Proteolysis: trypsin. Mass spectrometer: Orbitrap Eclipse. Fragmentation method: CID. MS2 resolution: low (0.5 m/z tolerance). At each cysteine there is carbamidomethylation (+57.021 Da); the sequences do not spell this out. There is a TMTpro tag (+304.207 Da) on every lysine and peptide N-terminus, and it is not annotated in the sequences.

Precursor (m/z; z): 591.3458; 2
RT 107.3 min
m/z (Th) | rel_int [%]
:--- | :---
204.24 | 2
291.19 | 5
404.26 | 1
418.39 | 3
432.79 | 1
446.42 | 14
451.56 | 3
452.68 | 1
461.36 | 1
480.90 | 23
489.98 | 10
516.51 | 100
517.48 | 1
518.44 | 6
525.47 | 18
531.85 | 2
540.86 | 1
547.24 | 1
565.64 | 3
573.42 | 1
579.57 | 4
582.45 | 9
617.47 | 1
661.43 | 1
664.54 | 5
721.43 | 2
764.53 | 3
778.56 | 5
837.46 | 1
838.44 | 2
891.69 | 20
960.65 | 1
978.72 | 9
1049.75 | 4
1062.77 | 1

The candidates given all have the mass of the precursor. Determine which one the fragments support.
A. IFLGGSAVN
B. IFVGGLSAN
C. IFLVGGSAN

IFVGGLSAN, option B. b and y ion matches: 5 for A, 15 for B and 9 for C.

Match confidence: high, 99%
Fragment ions:
891.69 b6
978.72 b7
582.45 p-H2O++
518.44 y6
664.54 b3
778.56 b5
291.19 y3
1049.75 b8
418.39 b1
764.53 y8
565.64 b2
204.24 y2